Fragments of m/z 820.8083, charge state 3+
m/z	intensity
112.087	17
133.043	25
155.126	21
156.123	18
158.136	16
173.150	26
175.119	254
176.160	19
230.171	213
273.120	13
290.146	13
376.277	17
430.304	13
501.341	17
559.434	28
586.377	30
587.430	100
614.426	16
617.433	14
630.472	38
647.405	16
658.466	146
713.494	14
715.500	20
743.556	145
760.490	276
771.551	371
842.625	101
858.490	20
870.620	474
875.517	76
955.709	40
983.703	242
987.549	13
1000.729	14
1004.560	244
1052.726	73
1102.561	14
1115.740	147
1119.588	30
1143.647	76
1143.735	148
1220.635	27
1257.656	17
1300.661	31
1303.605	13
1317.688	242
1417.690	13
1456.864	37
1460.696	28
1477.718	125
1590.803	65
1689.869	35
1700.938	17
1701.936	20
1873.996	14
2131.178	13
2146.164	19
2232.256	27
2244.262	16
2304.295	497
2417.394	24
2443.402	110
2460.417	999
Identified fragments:
- 175.12: y1+ +R
- 290.15: y2+ +D
- 647.41: y3+ +K(tmt)
- 760.49: y4+ +L
- 875.52: y5+ +D
- 1004.56: y6+ +E
- 1119.59: y7+ +D
- 1220.64: y8+ +T
- 1317.69: y9+ +P
- 1477.72: y10+ +C(cam)
- 1590.80: y11+ +I
- 1689.87: y12+ +V
- 1874.00: y14+ +AI
- 587.43: b1+ +(tmt)-K(tmt)
- 658.47: b2+ +A
- 771.55: b3+ +I
- 870.62: b4+ +V
- 983.70: b5+ +I
- 1143.74: b6+ +C(cam)
- 1456.86: b9+ +PTD
- 1700.94: b11+ +ED
- 1143.65: b14++ +LK(tmt)D
- 273.12: y2-NH3+
- 858.49: y5-NH3+
- 1102.56: y7-NH3+
- 1300.66: y9-NH3+
- 1460.70: y10-NH3+
- 559.43: a1+
- 630.47: a2+
- 743.56: a3+
- 842.63: a4+
- 955.71: a5+
- 1115.74: a6+
- 2460.42: precursor+
- 586.38: int DLK(tmt)
- 112.09: immonium R-NH3
- 133.04: immonium C(cam)
- 230.17: whole tag
- 1701.94: b11+ 13C
Best match: (tmt)-K(tmt)AIVIC(cam)PTDEDLK(tmt)DR
Chance of being right: 99%
Elemental formula: C99[13C]12H189N24[15N]3O32S
Calculated monoisotopic mass: 2459.4026 Da
Cleavages seen: 14 of 14
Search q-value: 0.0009

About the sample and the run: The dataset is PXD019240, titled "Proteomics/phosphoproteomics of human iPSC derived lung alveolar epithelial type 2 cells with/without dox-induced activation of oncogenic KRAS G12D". Source organism: Homo sapiens. Experimental condition: strain: iPSC line with NKX2-1 GFP and SFTPC tdTomato reporters; material: iPSC-derived alveolar epithelial type 2 cells; genotype: doxycycline-inducible KRAS G12D in AAVS1; extract: whole proteome; tmt mix: doxycycline vs vehicle. Proteolysis was carried out with trypsin. Spectra from Q Exactive HF-X. Processing: isotope clusters collapsed and converted to charge 1; other peaks left as measured.